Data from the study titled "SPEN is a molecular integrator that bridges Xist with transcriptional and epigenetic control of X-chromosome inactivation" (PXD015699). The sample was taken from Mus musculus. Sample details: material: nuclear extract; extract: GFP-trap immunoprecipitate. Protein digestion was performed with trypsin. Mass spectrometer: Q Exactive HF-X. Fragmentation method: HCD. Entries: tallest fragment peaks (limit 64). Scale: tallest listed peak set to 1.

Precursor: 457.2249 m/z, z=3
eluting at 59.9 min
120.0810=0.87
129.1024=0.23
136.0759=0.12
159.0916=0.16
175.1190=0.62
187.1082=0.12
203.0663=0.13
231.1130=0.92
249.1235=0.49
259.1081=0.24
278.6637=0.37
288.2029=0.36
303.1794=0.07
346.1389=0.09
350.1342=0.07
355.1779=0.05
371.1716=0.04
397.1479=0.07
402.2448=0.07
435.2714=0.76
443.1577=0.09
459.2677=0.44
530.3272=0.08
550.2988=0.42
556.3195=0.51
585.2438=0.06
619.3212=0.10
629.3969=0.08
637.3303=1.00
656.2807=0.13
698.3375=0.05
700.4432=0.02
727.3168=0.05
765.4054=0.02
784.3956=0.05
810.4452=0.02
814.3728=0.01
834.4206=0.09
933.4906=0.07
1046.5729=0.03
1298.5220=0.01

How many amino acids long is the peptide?
Its length is 12 residues.

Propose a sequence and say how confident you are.
APWWDASPGVQR
Estimated confidence: 99%

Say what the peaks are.
175.1190 y1 | 556.3195 y5 | 459.2677 y4 | 278.6637 y5++ | 159.0916 imm. W | 656.2807 b5 | 402.2448 y3 | 303.1794 y2 | 585.2438 PWWD internal | 355.1779 b3 | 727.3168 b6

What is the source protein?
Nuclear receptor subfamily 0 group B member 1 (Nr0b1, Q61066), residues 235 to 246.

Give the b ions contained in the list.
b3, b5 and b6.

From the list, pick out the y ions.
y1, y2, y3, y4 and y5.